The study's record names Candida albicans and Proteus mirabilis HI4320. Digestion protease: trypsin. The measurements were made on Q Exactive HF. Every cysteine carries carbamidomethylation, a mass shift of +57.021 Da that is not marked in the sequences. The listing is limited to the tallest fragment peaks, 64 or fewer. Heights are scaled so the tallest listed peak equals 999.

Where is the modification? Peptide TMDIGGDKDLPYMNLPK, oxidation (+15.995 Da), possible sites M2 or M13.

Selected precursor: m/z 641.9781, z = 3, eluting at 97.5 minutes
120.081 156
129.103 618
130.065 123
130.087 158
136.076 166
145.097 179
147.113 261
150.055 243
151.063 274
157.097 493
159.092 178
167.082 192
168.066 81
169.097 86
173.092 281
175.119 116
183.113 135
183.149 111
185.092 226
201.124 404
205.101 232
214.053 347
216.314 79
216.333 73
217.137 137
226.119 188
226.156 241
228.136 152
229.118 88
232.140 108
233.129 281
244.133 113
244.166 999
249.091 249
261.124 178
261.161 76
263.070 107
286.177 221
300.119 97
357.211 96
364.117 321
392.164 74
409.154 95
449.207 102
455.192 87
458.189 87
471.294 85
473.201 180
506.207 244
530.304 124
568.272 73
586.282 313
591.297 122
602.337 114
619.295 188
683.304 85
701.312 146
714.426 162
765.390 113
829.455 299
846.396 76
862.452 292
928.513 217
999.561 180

M2, not M13, is consistent with b2 at 249.091, b3 at 364.117 and y7 at 862.452. With the modification at M2, the peptide reads TM(ox)DIGGDKDLPYMNLPK.

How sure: firm, 99%
Assignments: 147.113 y1, 244.166 y2, 471.294 y4, 602.337 y5, 765.390 y6, 862.452 y7, 249.091 b2, 364.117 b3, 129.103 y1-H2O, 130.087 y1-NH3, 226.156 y2-H2O, 185.092 b2-CH4SO, 300.119 b3-CH4SO, 228.136 internal IGG, 357.211 internal KDL, 392.164 internal PYM, 409.154 internal YMN, 506.207 internal PYMN, 619.295 internal PYMNL, 136.076 Imm-Y